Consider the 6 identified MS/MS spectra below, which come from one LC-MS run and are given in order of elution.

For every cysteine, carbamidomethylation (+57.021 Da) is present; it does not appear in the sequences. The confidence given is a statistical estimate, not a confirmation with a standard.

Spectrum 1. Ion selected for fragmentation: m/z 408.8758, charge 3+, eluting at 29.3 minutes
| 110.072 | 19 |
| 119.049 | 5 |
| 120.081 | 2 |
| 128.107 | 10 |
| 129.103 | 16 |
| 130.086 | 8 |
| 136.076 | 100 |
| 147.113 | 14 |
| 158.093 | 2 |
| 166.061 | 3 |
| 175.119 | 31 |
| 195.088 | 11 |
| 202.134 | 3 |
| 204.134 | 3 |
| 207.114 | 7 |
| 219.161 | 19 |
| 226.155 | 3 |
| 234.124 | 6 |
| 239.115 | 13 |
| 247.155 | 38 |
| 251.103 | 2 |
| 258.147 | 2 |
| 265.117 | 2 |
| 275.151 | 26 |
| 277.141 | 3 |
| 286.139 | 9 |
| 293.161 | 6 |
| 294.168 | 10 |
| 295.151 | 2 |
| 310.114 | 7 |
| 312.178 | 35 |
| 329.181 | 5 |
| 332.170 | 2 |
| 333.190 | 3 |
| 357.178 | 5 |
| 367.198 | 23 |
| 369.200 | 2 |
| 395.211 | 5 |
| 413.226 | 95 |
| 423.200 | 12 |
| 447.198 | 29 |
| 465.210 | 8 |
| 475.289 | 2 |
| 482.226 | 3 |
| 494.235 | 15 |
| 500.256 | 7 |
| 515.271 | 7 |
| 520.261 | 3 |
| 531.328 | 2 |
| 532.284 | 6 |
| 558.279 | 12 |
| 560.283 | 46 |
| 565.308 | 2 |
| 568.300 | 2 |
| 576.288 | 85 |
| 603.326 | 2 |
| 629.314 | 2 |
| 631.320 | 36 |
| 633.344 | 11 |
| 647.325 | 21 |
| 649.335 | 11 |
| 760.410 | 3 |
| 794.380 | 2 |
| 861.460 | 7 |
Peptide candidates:
1) (+42.01)-LHGDLAYTHR [almost certain]
Monoisotopic mass: 1223.6047 Da | Explained intensity: 75% | Backbone bonds with an ion: 8 of 9 | Protein: Sorting nexin-15 (SNX15, Q9NRS6)
Annotated peaks: 110.07: imm. H; 128.11: a1; 136.08: imm. Y; 158.09: y1-NH3; 175.12: y1; 195.09: int(HG); 207.11: y3(2+); 239.12: int(TH); 265.12: int(YT); 275.15: b2-H2O; 286.14: int(GDL); 293.16: b2; 294.17: y2-H2O; 295.15: y2-NH3; 310.11: int(HGD); 312.18: y2; 332.17: b3-H2O; 357.18: y9(3+); 395.21: y3-H2O; 413.23: y3; 423.20: int(HGDL); 447.20: b4-H2O; 465.21: b4; 558.28: y4-H2O; 560.28: b5-H2O; 576.29: y4; 629.31: y5-H2O; 631.32: b6-H2O; 647.33: y5; 649.34: b6; 760.41: y6; 794.38: b7-H2O

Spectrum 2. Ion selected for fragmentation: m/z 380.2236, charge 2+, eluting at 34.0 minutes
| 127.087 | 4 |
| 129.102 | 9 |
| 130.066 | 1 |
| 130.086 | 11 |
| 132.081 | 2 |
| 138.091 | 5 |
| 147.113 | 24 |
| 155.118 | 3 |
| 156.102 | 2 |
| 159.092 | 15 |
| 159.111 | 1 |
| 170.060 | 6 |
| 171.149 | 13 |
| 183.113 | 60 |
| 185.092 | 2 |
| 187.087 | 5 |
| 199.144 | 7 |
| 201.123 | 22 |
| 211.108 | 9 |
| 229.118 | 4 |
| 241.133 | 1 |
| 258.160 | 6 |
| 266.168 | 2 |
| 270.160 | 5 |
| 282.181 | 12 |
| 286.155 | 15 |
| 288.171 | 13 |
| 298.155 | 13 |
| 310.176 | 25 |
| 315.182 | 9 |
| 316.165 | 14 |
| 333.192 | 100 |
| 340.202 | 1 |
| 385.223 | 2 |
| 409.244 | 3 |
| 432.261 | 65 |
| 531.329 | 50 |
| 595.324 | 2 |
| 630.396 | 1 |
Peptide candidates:
1) EVVVWK [almost certain]
Monoisotopic mass: 758.4327 Da | Explained intensity: 75% | Backbone bonds with an ion: 5 of 5 | Protein: Sorting nexin-15 (SNX15, Q9NRS6)
Annotated peaks: 129.10: y1-H2O; 130.09: y1-NH3; 147.11: y1; 159.09: imm. W; 171.15: int(VV-CO); 199.14: int(VV); 201.12: a2; 211.11: b2-H2O; 229.12: b2; 258.16: int(VW-CO); 266.17: y4(2+); 286.16: int(VW); 310.18: b3-H2O; 315.18: y2-H2O; 316.17: y2-NH3; 333.19: y2; 385.22: int(VVW); 409.24: b4-H2O; 432.26: y3; 531.33: y4; 595.32: b5-H2O; 630.40: y5

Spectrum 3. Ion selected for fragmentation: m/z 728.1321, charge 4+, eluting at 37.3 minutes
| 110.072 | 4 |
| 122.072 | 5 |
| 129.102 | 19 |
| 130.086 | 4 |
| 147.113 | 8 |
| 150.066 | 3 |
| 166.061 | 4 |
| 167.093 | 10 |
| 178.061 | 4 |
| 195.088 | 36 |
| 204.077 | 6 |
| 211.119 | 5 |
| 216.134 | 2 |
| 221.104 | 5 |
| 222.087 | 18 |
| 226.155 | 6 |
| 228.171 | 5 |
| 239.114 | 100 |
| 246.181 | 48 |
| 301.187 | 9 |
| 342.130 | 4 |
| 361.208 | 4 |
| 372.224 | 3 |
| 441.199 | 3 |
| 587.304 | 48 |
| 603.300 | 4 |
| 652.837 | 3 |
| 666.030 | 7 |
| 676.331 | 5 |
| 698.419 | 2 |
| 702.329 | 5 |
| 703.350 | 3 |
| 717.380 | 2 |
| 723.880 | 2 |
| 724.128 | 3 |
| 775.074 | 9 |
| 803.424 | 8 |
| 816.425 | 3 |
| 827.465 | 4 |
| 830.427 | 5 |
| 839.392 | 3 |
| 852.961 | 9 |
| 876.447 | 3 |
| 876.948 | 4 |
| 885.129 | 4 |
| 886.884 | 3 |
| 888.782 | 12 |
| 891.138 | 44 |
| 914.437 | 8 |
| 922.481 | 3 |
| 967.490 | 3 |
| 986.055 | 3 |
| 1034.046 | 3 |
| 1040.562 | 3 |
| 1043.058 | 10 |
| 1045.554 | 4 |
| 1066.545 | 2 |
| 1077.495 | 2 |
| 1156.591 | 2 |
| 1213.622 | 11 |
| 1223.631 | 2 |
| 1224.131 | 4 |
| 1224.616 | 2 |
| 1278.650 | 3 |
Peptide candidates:
1) THPKGYTEYKVTAQFISKKDPEDVK [almost certain]
Monoisotopic mass: 2908.4971 Da | Explained intensity: 73% | Backbone bonds with an ion: 15 of 24 | Protein: Sorting nexin-15 (SNX15, Q9NRS6)
Annotated peaks: 110.07: imm. H; 129.10: y1-H2O; 130.09: y1-NH3; 147.11: y1; 211.12: a2; 216.13: int(SK); 221.10: b2-H2O; 226.16: int(PK); 228.17: y2-H2O; 239.11: b2; 246.18: y2; 342.13: int(DPE); 361.21: y3; 372.22: int(KKD); 441.20: int(PEDV); 587.30: y5; 603.30: b10(2+); 652.84: b11(2+); 666.03: y17(3+); 676.33: int(PKGYTE); 702.33: y6; 717.38: y12(2+); 723.88: precursor-NH3(4+); 724.13: precursor-NH3(4+) iso1; 775.07: b20(3+); 803.42: y14(2+); 830.43: y7; 852.96: y15(2+); 876.45: b15(2+); 876.95: b15(2+) iso1; 888.78: b23(3+); 891.14: y23(3+); 914.44: b8; 967.49: b17-H2O(2+); 1045.55: y9; 1077.50: b9; 1223.63: y21(2+); 1224.13: y21(2+) iso1

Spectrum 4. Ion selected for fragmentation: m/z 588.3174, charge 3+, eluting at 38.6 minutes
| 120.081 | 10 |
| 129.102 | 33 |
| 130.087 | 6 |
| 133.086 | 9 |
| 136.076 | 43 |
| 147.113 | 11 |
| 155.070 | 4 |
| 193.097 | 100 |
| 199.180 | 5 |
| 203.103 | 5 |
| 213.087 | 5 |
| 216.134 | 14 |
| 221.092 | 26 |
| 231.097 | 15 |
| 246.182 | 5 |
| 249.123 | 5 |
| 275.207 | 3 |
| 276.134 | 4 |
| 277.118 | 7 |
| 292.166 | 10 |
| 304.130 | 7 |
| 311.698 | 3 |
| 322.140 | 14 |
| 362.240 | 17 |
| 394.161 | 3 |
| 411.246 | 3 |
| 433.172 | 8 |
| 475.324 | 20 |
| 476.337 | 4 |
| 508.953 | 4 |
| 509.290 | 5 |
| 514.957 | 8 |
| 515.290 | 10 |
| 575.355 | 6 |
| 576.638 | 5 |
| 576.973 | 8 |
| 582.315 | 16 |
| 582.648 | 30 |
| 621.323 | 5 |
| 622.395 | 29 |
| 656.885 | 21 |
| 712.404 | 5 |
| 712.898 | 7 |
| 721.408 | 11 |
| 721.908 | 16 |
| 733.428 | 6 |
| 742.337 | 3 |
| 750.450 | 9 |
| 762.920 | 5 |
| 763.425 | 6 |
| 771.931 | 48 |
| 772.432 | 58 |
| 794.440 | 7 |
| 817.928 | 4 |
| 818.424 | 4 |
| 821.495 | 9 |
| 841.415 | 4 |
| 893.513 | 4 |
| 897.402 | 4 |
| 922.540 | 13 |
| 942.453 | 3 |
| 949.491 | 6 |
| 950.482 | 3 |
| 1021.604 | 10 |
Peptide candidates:
1) GYTEYKVTAQFISKK [almost certain]
Monoisotopic mass: 1761.9301 Da | Explained intensity: 88% | Backbone bonds with an ion: 13 of 14 | Protein: Sorting nexin-15 (SNX15, Q9NRS6)
Annotated peaks: 120.08: imm. F; 129.10: y1-H2O; 130.09: y1-NH3; 136.08: imm. Y; 147.11: y1; 193.10: a2; 203.10: int(TE-CO); 213.09: int(TE-H2O); 216.13: int(SK); 221.09: b2; 231.10: int(TE); 275.21: y2; 276.13: int(QF); 292.17: int(YK); 304.13: b3-H2O; 311.70: y5(2+); 322.14: b3; 362.24: y3; 394.16: int(YTE); 411.25: y7(2+); 433.17: b4-H2O; 475.32: y4; 514.96: y13(3+); 515.29: y13(3+) iso1; 575.36: y10(2+); 582.32: precursor-H2O(3+); 582.65: precursor-NH3(3+); 622.40: y5; 656.89: y11(2+); 712.40: y12-H2O(2+); 712.90: y12-NH3(2+); 721.41: y12(2+); 721.91: y12(2+) iso1; 733.43: y6-NH3; 742.34: b6; 750.45: y6; 762.92: y13-H2O(2+); 763.43: y13-NH3(2+); 771.93: y13(2+); 772.43: y13(2+) iso1; 821.50: y7; 841.42: b7; 922.54: y8; 942.45: b8; 1021.60: y9

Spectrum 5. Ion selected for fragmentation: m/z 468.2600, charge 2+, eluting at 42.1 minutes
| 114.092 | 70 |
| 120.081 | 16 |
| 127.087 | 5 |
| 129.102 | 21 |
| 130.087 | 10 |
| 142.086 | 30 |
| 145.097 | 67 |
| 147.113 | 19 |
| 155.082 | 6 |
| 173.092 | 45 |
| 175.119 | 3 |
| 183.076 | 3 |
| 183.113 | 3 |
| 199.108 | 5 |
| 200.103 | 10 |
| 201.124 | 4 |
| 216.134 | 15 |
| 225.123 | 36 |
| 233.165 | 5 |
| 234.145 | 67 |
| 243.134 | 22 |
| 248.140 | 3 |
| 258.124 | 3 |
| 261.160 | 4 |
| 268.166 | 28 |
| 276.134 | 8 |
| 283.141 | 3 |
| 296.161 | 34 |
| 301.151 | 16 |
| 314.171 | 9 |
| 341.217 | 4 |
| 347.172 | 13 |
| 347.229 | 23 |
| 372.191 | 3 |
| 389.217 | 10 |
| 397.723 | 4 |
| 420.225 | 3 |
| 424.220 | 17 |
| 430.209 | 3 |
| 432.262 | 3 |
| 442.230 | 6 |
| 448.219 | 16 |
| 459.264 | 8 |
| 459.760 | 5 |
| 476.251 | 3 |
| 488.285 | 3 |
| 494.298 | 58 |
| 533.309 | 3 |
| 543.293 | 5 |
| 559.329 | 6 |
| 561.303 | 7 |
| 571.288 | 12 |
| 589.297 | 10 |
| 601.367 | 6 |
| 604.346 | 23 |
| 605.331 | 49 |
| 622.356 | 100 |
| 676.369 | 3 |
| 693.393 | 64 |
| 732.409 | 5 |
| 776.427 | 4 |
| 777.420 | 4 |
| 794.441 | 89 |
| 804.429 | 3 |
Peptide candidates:
1) (+42.01)-VTAQFISK [highly likely]
Monoisotopic mass: 934.5124 Da | Explained intensity: 91% | Backbone bonds with an ion: 7 of 7 | Protein: Sorting nexin-15 (SNX15, Q9NRS6)
Annotated peaks: 114.09: a1; 120.08: imm. F; 129.10: y1-H2O; 130.09: y1-NH3; 142.09: b1; 145.10: int(TA-CO); 147.11: y1; 155.08: int(TA-H2O); 173.09: int(TA); 183.11: int(IS-H2O); 200.10: int(AQ); 201.12: int(IS); 216.13: y2-H2O; 225.12: b2-H2O; 233.17: int(FI-CO); 234.15: y2; 243.13: b2; 248.14: int(QF-CO); 261.16: int(FI); 276.13: int(QF); 283.14: int(TAQ-H2O); 296.16: b3-H2O; 301.15: int(TAQ); 314.17: b3; 347.17: int(AQF); 347.23: y3; 389.22: int(QFI); 397.72: y7(2+); 424.22: b4-H2O; 442.23: b4; 448.22: int(TAQF); 476.25: int(QFIS); 494.30: y4; 561.30: a5; 571.29: b5-H2O; 589.30: b5; 604.35: y5-H2O; 605.33: y5-NH3; 622.36: y5; 676.37: y6-NH3; 693.39: y6; 776.43: y7-H2O; 777.42: y7-NH3; 794.44: y7

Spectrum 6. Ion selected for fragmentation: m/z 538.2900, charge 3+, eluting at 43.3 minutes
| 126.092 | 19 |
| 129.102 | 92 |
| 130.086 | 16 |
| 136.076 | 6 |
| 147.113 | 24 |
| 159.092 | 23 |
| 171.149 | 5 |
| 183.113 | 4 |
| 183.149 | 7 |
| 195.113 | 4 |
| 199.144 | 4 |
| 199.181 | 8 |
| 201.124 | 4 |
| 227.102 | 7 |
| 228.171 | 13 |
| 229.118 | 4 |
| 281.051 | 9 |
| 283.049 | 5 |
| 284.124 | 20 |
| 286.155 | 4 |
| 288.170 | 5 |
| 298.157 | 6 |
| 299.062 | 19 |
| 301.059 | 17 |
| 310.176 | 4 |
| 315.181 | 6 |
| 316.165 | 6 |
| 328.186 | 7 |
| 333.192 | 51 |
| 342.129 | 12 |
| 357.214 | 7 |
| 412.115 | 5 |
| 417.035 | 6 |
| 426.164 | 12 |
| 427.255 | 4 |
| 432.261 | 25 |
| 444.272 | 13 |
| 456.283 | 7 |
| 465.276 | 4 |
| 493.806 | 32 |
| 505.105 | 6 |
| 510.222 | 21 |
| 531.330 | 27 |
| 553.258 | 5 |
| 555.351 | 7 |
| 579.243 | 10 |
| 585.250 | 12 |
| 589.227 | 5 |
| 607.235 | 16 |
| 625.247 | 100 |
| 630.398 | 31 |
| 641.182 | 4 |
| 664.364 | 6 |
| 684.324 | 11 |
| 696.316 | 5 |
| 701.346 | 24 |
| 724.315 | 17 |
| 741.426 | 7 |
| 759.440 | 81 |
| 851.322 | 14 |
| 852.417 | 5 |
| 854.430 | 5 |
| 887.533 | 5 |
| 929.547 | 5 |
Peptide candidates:
1) (+42.01)-KDPEDVKEVVVWK [highly likely]
2) KDPEDVK(+42.01)EVVVWK [less likely]
Monoisotopic mass: 1611.8508 Da | Explained intensity: 51% | Backbone bonds with an ion: 9 of 12 | Protein: Sorting nexin-15 (SNX15, Q9NRS6)
Annotated peaks, taking the likeliest candidate: 129.10: y1-H2O; 130.09: y1-NH3; 147.11: y1; 159.09: imm. W; 310.18: int(EVV-H2O); 315.18: y2-H2O; 316.17: y2-NH3; 328.19: int(EVV); 333.19: y2; 342.13: int(DPE); 357.21: int(VKE); 427.26: int(EVVV); 432.26: y3; 444.27: y7(2+); 456.28: int(VKEV); 493.81: y8(2+); 531.33: y4; 630.40: y5; 664.36: y11(2+); 741.43: y6-H2O; 759.44: y6; 854.43: b7; 887.53: y7

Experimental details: The sample comes from Homo sapiens. Cleaved with trypsin. The peptide ions were fragmented by HCD.